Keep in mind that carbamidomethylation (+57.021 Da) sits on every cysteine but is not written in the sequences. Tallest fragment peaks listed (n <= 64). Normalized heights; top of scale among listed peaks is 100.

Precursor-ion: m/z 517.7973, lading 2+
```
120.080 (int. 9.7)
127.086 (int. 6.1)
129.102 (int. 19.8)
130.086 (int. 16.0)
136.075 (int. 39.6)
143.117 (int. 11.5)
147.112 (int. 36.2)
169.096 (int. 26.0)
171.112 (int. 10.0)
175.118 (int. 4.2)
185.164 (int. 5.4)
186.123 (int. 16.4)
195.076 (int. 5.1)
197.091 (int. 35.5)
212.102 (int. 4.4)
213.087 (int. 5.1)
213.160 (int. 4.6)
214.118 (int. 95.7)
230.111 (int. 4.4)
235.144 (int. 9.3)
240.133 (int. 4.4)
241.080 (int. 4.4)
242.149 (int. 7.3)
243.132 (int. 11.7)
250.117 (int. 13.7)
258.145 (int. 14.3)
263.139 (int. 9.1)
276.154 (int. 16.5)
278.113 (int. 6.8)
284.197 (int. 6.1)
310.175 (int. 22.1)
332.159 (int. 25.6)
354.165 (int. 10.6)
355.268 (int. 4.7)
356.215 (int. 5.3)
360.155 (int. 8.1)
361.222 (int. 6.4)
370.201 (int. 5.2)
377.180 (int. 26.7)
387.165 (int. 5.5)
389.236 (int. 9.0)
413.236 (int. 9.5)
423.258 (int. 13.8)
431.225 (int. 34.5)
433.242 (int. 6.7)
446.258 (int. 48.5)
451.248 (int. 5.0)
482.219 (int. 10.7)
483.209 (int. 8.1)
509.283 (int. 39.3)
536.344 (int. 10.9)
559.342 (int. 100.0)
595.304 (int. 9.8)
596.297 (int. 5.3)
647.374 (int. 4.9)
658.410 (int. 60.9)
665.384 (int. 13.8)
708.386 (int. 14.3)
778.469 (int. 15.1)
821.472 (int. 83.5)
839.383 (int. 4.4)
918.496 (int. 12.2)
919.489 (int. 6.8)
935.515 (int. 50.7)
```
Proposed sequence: VNYVLGLEK
Confidence: 99%
PTMs: none; Precursor error: -0.7 ppm; Share of listed intensity explained: 72%; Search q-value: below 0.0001; From protein: Leucine--tRNA ligase (lars-1, Q09996); Protein positions: 344-352; Species: Caenorhabditis elegans; Neutral mass: 1033.580 Da
Ions assigned:
ion	m/z
y1	147.112
y2	276.154
y3	389.236
y4	446.258
y5	559.342
y6	658.410
y7	821.472
y8	935.515
b2	214.118
b3	377.180
y1-H2O	129.102
y1-NH3	130.086
y2-H2O	258.145
y8-NH3	918.496
b2-NH3	197.091
b3-NH3	360.155
a2	186.123
precursor-NH3^2	509.283
int LG-CO	143.117
int LG	171.112
int VL-CO	185.164
int VL	213.160
int YV-CO	235.144
int LE	243.132
int NY-CO	250.117
int YV	263.139
int NY	278.113
int LGL	284.197
int LGLE	413.236
int YVLG	433.242
Y immonium	136.075

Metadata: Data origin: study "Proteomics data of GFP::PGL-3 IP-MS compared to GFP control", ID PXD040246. Origin (species): Caenorhabditis elegans. Sample details: material: embryos; treatment: heat stress (26 °C); extract: GFP-Trap immunoprecipitation. Protease used: trypsin. Instrument used: Orbitrap Exploris 480. Fragmentation used: HCD.